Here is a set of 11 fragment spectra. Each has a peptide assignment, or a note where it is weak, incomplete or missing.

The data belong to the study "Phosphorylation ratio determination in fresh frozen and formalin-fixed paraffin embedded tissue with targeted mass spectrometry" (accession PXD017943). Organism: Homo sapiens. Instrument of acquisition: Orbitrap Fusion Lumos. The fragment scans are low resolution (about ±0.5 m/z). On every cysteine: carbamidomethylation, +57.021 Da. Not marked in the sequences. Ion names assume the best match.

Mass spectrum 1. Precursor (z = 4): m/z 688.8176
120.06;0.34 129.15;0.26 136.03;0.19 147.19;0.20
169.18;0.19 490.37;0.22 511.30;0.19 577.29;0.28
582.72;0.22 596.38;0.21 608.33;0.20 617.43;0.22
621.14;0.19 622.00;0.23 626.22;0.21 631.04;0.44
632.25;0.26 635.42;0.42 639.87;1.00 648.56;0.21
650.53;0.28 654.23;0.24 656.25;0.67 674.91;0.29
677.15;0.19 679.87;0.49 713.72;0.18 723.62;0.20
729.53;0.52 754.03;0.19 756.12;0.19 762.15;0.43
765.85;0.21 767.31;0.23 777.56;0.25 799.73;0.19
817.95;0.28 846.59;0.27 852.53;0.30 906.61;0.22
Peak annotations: nothing assigned
Peptide candidates: unknown
Measured neutral mass: 2751.241 Da

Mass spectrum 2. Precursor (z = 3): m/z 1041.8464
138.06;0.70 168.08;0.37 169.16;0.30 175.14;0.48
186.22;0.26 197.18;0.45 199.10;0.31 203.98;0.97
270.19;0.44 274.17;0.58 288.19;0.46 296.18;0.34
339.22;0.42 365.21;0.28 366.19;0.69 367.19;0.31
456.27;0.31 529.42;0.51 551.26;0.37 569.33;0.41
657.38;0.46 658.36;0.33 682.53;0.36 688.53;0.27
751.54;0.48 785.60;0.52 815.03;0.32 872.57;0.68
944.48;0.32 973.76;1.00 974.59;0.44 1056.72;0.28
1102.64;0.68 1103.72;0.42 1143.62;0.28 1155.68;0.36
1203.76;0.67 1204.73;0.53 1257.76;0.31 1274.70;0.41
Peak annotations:
973.76,y8
872.57,y7
1102.64,y9
1203.76,y10
1204.73,y10 M+1
785.60,y6
529.42,y4
175.14,y1
657.38,y5
288.19,y2
974.59,y8 M+1
270.19,b3
1103.72,y9 M+1
569.33,b6
1274.70,y11
682.53,b7
1155.68,b11
456.27,b5
1056.72,b10
Peptide candidates:
1. LGVADIIDCVVLTSS[Phospho]PEATETSQQLQLR (65%)
2. LGVADIIDCVVLTS[Phospho]SPEATETSQQLQLR (20%)
3. LGVADIIDCVVLT[Phospho]SSPEATETSQQLQLR (10%)
Positional isomers that this scan does not fully resolve.
Measured neutral mass: 3122.517 Da

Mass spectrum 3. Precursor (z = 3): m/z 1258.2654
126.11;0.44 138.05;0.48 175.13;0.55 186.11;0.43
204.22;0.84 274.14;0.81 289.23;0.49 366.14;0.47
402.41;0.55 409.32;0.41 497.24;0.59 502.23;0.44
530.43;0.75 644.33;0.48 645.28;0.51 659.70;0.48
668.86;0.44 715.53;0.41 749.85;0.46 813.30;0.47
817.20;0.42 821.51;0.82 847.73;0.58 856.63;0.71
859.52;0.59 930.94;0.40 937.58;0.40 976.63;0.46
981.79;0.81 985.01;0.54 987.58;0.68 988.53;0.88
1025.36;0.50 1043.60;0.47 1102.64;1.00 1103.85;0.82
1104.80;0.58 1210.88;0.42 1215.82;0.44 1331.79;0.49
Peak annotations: nothing assigned
Peptide candidates: unidentified
Measured neutral mass: 3771.774 Da

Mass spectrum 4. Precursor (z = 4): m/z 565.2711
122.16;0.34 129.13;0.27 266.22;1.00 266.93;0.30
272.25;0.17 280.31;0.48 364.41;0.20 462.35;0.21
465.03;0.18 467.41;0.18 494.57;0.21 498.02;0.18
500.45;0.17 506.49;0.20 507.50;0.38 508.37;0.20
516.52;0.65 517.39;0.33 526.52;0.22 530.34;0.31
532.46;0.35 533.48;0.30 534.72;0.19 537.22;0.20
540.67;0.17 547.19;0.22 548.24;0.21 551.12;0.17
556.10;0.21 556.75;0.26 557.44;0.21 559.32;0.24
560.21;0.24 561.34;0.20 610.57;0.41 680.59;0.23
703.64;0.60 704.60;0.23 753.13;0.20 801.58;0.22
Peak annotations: nothing assigned
Peptide candidates: unassigned
Measured neutral mass: 2257.055 Da

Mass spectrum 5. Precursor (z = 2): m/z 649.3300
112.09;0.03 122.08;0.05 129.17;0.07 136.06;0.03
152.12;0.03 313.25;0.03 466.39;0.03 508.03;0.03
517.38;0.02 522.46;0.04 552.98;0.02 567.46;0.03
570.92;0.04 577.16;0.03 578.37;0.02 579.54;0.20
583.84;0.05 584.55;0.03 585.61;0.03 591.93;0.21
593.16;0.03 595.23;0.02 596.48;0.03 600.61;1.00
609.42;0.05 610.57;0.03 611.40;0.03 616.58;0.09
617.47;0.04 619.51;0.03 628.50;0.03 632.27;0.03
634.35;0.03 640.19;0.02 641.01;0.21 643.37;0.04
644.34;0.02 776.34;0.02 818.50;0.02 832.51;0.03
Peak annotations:
600.61,precursor-H3PO4^2
129.17,a1
466.39,y4
634.35,y6
832.51,b7
313.25,b2
577.16,b4
818.50,y8
Peptide candidates:
1. RRS[Phospho]PSPAPPPR (80%)
2. RRSPS[Phospho]PAPPPR (15%)
Positional isomers that this scan does not fully resolve.
Measured neutral mass: 1296.645 Da

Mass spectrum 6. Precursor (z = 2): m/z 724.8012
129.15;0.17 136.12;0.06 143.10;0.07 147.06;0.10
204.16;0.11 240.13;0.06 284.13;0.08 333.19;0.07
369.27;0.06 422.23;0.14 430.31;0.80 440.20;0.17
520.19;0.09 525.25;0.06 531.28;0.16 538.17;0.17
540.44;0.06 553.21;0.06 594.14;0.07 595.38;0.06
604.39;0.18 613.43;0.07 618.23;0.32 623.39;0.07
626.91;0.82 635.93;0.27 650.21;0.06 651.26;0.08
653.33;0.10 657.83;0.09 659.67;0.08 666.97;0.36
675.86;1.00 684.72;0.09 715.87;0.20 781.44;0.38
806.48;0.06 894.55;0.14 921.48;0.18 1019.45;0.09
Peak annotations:
675.86,precursor-H3PO4^2
430.31,y4
781.44,y7
618.23,y6
715.87,precursor-H2O^2
921.48,b9-H3PO4
440.20,b4
538.17,b5-NH3
129.15,y1-H2O
531.28,y5
422.23,b4-H2O
894.55,y8
204.16,y2
147.06,y1
1019.45,b9
651.26,b6-NH3
333.19,y3
136.12,immonium Y
650.21,b6-H2O
Peptide candidates:
1. QGS[Phospho]SDIYSTPEGK (55%)
2. QGSS[Phospho]DIYSTPEGK (45%)
Positional isomers that this scan does not fully resolve.
Measured neutral mass: 1447.588 Da

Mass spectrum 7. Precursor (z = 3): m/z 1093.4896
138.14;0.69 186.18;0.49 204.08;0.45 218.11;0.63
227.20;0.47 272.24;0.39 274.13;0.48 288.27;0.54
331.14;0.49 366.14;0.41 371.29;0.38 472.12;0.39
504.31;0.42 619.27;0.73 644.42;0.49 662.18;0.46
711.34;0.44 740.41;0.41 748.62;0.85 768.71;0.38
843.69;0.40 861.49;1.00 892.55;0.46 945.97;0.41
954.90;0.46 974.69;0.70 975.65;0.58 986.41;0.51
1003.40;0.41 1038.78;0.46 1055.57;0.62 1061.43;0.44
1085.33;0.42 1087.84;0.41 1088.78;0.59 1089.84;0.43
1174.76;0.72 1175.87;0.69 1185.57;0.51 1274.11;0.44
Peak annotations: nothing assigned
Peptide candidates: no reliable match
Measured neutral mass: 3277.447 Da

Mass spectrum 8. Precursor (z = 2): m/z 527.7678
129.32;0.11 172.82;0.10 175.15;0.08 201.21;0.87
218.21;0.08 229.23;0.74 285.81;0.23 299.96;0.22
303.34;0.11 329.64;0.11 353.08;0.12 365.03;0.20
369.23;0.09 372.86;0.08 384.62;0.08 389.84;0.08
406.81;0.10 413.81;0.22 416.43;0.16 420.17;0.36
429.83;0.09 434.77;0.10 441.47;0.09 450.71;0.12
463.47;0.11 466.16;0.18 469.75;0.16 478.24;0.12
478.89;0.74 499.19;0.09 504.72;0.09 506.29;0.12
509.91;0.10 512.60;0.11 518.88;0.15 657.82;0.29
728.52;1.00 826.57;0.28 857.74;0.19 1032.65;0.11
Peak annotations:
728.52,y7-H3PO4
201.21,a2
229.23,b2
478.89,precursor-H3PO4^2
826.57,y7
285.81,y5-H3PO4^2
413.81,y7^2
365.03,y7-H3PO4^2
416.43,y3
518.88,precursor-H2O^2
303.34,y2
369.23,b4-H2O or y6-H2O^2
175.15,y1
Peptide candidates:
1. VEASAT[Phospho]LKR (75%)
2. VEAS[Phospho]ATLKR (25%)
Positional isomers that this scan does not fully resolve.
Measured neutral mass: 1053.521 Da

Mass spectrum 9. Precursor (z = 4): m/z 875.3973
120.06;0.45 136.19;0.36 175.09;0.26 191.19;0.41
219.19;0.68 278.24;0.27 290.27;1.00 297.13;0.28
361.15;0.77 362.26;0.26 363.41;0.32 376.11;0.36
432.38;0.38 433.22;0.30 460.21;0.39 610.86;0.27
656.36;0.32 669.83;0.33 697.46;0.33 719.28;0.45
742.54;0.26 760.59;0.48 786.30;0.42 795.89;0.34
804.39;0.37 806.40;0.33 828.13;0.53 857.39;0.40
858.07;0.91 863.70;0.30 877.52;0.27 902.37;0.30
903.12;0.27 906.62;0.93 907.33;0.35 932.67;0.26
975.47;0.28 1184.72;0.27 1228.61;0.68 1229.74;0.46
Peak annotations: nothing assigned
Peptide candidates: none found
Measured neutral mass: 3497.560 Da

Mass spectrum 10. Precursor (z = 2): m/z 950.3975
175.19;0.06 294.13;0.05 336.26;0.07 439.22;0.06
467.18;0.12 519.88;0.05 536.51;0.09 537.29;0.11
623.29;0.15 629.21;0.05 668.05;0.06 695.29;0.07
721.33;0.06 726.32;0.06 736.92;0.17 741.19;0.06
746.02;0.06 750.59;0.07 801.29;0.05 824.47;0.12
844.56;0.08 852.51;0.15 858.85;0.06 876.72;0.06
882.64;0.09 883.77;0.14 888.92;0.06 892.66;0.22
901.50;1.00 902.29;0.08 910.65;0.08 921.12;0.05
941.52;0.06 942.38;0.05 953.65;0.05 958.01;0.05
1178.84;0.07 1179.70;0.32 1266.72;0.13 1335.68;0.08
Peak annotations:
901.50,precursor-H3PO4^2
1179.70,y10
736.92,y13-H3PO4^2
623.29,b6-H3PO4
1266.72,y11
467.18,b4
824.47,y7
537.29,y4
536.51,b5-H3PO4
1335.68,y12-H3PO4
695.29,y6
750.59,b14-H3PO4^2
175.19,y1
941.52,precursor-H2O^2
721.33,b6
439.22,a4
953.65,y8
Peptide candidates:
1. LSEHS[Phospho]SPEEEASPHQR (55%)
2. LSEHSS[Phospho]PEEEASPHQR (40%)
Positional isomers that this scan does not fully resolve.
Measured neutral mass: 1898.780 Da

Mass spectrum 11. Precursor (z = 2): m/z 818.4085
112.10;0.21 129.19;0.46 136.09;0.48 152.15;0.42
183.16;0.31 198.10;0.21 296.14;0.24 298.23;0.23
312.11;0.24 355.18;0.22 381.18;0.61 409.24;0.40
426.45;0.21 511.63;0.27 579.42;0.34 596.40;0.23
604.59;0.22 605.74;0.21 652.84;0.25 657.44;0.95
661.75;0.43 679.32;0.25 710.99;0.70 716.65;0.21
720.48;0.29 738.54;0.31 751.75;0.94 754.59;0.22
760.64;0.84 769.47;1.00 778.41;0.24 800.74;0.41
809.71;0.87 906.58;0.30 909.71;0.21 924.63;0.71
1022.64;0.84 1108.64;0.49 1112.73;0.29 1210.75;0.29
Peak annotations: nothing assigned
Peptide candidates: no confident match
Measured neutral mass: 1634.802 Da